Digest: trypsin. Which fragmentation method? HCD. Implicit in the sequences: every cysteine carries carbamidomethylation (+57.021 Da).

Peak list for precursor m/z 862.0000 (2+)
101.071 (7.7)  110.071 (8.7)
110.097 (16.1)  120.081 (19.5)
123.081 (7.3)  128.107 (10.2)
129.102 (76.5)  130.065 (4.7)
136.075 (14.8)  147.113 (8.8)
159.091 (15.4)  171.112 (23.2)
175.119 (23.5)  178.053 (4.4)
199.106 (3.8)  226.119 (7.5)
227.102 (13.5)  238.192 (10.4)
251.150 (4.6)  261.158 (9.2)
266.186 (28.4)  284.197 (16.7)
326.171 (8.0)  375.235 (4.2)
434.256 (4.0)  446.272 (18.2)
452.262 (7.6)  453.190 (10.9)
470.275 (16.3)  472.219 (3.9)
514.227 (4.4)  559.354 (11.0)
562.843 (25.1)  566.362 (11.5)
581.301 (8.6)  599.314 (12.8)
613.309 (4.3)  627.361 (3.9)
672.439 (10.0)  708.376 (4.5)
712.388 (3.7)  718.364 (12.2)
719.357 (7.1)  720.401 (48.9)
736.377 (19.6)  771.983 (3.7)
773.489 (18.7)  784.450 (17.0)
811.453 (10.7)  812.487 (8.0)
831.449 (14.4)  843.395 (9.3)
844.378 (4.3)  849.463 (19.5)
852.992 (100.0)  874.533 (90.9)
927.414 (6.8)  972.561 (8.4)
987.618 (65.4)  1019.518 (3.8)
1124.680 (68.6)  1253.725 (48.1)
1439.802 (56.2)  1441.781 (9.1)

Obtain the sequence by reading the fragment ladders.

Precursor: m/z 862.0000; charge: 2+; neutral mass: 1721.985 Da.

We read the y series from the C-terminus, starting from water plus a proton (19.018):
y1 175.119: +156.101 = R
y3 375.235: +200.116 = a gap, perhaps L/I + S, or T + V
y4 446.272: +71.037 = A
y5 559.354: +113.082 = L/I
y6 672.439: +113.085 = L/I
y7 773.489: +101.050 = T
y8 874.533: +101.044 = T
y9 987.618: +113.085 = L/I
y10 1124.680: +137.062 = H
y11 1253.725: +129.045 = E
y12 1439.802: +186.077 = W
From the last y ion to the intact peptide (MH+): 283.19 = a gap, not read here

Here is the b series, read from the N-terminus and starting from a proton (1.007):
b 284.197: +283.190 = a gap, not read here
b 470.275: +186.078 = W
b 599.314: +129.039 = E
b 736.377: +137.063 = H
b 849.463: +113.086 = L/I

These singly charged ions give only part of the sequence: [283.190]WEHLTTLLA[200.116]R. Each L may be isoleucine.

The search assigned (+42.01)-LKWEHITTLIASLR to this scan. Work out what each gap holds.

Gap 283.190 -> (+42.01)-LK (283.190)
Gap 200.116 -> SL (200.116)
Calculated mass 1721.983 Da; observed 1721.985 Da.

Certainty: confident
Peaks accounted for:
175.119 → y1
375.235 → y3
446.272 → y4
559.354 → y5
672.439 → y6
773.489 → y7
874.533 → y8
987.618 → y9
1124.680 → y10
562.843 → y10 2+
1253.725 → y11
627.361 → y11 2+
1439.802 → y12
720.401 → y12 2+
784.450 → y13 2+
284.197 → b2
470.275 → b3
599.314 → b4
736.377 → b5
849.463 → b6
266.186 → b2-H2O
452.262 → b3-H2O
581.301 → b4-H2O
718.364 → b5-H2O
719.357 → b5-NH3
831.449 → b6-H2O
128.107 → a1
852.992 → precursor-H2O 2+
251.150 → HI internal
453.190 → WEH internal
110.071 → imm H
159.091 → imm W